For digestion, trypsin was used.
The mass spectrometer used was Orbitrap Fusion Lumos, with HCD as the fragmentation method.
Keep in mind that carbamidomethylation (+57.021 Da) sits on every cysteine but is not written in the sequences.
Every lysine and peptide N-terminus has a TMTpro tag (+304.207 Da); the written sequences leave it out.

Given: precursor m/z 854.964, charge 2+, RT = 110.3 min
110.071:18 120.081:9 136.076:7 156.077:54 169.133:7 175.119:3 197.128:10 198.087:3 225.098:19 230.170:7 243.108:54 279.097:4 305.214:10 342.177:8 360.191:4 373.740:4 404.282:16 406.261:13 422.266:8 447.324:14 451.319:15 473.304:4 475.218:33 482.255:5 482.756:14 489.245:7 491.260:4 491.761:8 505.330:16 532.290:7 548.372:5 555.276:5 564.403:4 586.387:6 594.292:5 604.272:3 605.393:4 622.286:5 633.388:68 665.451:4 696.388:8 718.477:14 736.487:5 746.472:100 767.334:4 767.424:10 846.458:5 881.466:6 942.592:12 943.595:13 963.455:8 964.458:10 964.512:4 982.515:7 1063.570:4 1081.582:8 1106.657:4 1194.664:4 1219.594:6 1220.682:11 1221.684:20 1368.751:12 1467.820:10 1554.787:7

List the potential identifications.
TVQIPVYDFVSH
Conf.: 0.99

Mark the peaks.
| m/z | ion |
|---|---|
| 110.071 | imm H |
| 120.081 | imm F |
| 136.076 | imm Y |
| 156.077 | y1+ |
| 169.133 | internal-PV-CO |
| 197.128 | internal-PV |
| 225.098 | y2-H2O+ |
| 243.108 | y2+ |
| 279.097 | internal-YD |
| 305.214 | cleaved tag |
| 342.177 | y3+ |
| 360.191 | internal-PVY |
| 406.261 | b1+ |
| 475.218 | internal-PVYD |
| 489.245 | y4+ |
| 505.330 | b2+ |
| 594.292 | y10-NH3++ |
| 604.272 | y5+ |
| 605.393 | a3+ |
| 622.286 | internal-PVYDF |
| 633.388 | b3+ |
| 718.477 | a4+ |
| 746.472 | b4+ |
| 767.334 | y6+ |
| 846.458 | p-NH3++ |
| 942.592 | b6+ |
| 943.595 | b6+ isotope |
| 963.455 | y8+ |
| 964.458 | y8+ isotope |
| 1220.682 | b8+ |